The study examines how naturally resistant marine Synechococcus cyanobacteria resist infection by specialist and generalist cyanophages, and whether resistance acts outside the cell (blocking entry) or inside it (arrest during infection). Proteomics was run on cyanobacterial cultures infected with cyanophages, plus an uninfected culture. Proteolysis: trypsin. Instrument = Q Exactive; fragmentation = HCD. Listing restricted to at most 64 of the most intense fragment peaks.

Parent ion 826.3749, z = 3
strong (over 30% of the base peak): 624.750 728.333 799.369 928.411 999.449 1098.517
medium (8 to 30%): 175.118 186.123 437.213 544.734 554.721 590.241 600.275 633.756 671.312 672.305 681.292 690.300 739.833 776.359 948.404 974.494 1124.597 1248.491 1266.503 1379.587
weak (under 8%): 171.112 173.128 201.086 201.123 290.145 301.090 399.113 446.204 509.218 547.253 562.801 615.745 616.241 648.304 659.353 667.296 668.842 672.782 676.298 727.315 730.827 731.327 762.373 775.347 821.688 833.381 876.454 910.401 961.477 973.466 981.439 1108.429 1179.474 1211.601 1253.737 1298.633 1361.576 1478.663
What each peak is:
175.118,y1 +R
290.145,y2 +D
437.213,y3 +F
600.275,y4 +Y
671.312,y5 +A
728.333,y6 +G
799.369,y7 +A
928.411,y8 +E
999.449,y9 +A
1098.517,y10 +V
1211.601,y11 +L
1266.503,b11
633.756,b11++
1379.587,b12 +L
690.300,b12++
1478.663,b13 +V
739.833,b13++
775.347,b14++ +A
910.401,y8-H2O
981.439,y9-H2O
1248.491,b11-H2O
624.750,b11-H2O++
1361.576,b12-H2O
681.292,b12-H2O++
730.827,b13-H2O++
171.112,int VA
201.086,int AE
731.327,b13-H2O++ 13C
Peptide: K[+57.0215]M[+15.9949]ETTQGDC[+57.0215]AALVAEAGAYFDR
P(correct): 65%
Close rivals: [+57.0215]-KM[+15.9949]ETTQGDC[+57.0215]AALVAEAGAYFDR (15%)